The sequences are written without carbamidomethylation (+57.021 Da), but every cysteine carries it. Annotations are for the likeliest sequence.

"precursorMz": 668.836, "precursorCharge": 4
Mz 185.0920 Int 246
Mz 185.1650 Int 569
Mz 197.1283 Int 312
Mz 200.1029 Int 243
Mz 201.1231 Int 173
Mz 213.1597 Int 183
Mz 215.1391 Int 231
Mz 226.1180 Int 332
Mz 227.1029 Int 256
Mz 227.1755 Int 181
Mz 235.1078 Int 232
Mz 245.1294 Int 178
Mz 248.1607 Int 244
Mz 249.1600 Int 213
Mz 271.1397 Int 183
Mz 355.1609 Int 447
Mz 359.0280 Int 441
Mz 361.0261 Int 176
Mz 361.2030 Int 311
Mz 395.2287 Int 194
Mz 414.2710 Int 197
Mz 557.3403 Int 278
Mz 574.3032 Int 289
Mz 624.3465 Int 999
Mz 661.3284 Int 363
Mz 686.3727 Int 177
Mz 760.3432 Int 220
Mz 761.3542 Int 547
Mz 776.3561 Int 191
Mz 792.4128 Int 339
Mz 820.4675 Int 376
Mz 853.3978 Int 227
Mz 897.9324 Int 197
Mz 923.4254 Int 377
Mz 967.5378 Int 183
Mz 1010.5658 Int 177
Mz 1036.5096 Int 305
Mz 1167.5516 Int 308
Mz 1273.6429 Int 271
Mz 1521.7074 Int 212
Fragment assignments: 248.1607 [y2]; 395.2287 [y3]; 661.3284 [y5]; 776.3561 [y6]; 923.4254 [y7]; 1036.5096 [y8]; 1167.5516 [y9]; 1521.7074 [y12]; 761.3542 [y12^2+]; 853.3978 [y14^2+]; 271.1397 [b3]; 624.3465 [b6]; 361.2030 [b7^2+]; 820.4675 [b8]; 967.5378 [b9]; 185.0920 [int PS]; 197.1283 [int PV]; 200.1029 [int AQ]; 226.1180 [int PQ]; 227.1029 [int PE]; 245.1294 [int FP]; 355.1609 [int PEQ]
Hits:
#1 AAQKPQPVFPSPEQMLFDHEFTK 99%
Mods: none
Chemical formula: C123H182N30O35S
Calculated mass: 2671.3105 Da
Bonds covered: 13 of 22
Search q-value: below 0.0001
Source protein: General vesicular transport factor p115 (uso1, A0A8C4F3K7)
Organism: Dicentrarchus labrax
Precursor neutral mass: 2671.315 Da
Residues the ladder does not order: A1-Q3, K4-Q6, P10-S11, P12-Q14, H19-E20, T22-K23

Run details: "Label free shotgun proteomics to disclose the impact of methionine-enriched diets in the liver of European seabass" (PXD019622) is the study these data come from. The material is from Dicentrarchus labrax. Sample details: material: liver; time: 85 days of feeding. Proteins were digested with trypsin. Instrument = Q Exactive.